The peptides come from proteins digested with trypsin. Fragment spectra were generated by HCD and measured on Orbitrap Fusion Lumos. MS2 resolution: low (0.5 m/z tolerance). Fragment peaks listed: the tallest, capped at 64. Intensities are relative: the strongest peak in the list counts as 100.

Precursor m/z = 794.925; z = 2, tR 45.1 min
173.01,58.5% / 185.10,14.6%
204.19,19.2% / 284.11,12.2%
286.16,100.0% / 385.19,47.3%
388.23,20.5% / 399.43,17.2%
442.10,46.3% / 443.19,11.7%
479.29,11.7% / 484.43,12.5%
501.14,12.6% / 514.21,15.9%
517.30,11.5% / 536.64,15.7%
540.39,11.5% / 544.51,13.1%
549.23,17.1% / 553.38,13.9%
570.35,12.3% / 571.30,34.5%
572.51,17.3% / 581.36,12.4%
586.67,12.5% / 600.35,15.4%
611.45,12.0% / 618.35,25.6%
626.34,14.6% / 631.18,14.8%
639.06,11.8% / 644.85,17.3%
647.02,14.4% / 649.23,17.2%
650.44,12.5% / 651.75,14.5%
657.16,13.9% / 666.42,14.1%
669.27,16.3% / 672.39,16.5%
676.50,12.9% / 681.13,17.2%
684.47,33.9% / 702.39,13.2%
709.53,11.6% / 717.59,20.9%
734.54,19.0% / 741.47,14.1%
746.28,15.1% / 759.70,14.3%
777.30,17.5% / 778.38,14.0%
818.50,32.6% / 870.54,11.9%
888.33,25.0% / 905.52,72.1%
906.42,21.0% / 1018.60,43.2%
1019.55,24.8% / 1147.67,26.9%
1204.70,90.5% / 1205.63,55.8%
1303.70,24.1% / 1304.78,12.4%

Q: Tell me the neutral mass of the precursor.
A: 1587.835 Da. Working: subtract the proton mass 1.00728 from the m/z, then multiply by 2.

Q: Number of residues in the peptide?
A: 15 residues.

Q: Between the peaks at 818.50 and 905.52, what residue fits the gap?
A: The residue matching the gap of 87.02 is serine (S), residue mass 87.03.

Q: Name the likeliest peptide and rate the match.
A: (carb)-EIVGEISTVTEAIGK
Confidence: 90%

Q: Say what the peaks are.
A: y2 204.19, y4 388.23, y5 517.30, y6 618.35, y8 818.50, y9 905.52, y10 1018.60, y11 1147.67, y12 1204.70, y13 1303.70, b1 173.01, b2 286.16, b3 385.19, b4 442.10, b5 571.30, b6 684.47, y6-H2O 600.35, b5-H2O 553.38, b6-H2O 666.42, b4 13C 443.19, y9 13C 906.42, y10 13C 1019.55, y12 13C 1205.63, y13 13C 1304.78

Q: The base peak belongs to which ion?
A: m/z 286.16 is due to b2, that is, the first 2 residues (EI), charge 1+.

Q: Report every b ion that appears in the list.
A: b1, b2, b3, b4, b5 and b6.

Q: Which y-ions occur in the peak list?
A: y2, y4, y5, y6, y8, y9, y10, y11, y12 and y13.